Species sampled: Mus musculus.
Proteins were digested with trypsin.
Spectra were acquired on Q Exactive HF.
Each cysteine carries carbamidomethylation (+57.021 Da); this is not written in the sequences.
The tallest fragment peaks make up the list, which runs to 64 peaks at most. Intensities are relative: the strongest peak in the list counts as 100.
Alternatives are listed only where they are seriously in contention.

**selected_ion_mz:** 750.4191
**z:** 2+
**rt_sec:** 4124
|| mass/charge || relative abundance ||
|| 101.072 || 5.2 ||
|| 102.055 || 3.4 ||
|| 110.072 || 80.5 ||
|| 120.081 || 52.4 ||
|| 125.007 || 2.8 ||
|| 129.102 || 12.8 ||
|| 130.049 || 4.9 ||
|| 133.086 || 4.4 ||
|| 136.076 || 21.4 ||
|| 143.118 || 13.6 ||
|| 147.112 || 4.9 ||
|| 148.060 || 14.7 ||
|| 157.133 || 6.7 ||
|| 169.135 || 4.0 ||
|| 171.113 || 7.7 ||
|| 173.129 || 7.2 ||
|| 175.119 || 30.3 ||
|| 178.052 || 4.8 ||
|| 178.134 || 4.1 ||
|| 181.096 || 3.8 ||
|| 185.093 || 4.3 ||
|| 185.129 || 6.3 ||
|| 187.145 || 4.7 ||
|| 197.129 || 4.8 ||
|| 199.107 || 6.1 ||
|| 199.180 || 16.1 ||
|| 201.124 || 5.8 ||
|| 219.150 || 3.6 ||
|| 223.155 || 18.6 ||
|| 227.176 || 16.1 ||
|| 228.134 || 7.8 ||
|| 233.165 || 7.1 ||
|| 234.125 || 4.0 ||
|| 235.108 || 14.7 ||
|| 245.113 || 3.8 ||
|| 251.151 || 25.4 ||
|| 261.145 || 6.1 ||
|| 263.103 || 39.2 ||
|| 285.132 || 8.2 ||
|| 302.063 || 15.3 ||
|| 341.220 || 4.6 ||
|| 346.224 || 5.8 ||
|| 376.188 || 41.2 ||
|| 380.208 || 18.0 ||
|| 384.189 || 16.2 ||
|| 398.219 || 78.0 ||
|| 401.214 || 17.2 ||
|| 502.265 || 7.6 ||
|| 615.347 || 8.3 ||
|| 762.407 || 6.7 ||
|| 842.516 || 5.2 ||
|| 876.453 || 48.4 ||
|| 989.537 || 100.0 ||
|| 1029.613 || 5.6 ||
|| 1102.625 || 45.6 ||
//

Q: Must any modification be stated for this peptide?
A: None.

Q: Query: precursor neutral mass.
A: 1498.824 Da, the result of (m/z minus 1.00728) times 2.

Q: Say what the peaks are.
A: y1 +R 175.119; y3 +PE 401.214; y4 +T 502.265; y5 +L 615.347; y6 +F 762.407; y7 +N 876.453; y8 +L 989.537; y9 +L 1102.625; b3 +LFH 398.219; y3-NH3 384.189; b3-H2O 380.208; a2 233.165; internal-TP-CO 171.113; internal-TP-H2O 181.096; internal-TP 199.107; internal-LL-CO 199.180; internal-HL-CO 223.155; internal-LL 227.176; internal-LN 228.134; internal-HL 251.151; internal-LLN 341.220; immonium E 102.055; immonium H 110.072; immonium F 120.081

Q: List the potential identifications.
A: LFHLLNFLTPER [99%]

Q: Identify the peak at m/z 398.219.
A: m/z 398.219 is due to b3, that is, the first 3 residues (LFH), charge 1+.

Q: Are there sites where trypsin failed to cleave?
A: Count: 0.

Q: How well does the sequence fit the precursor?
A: Theory gives m/z 750.4221; the error is then -4.0 ppm.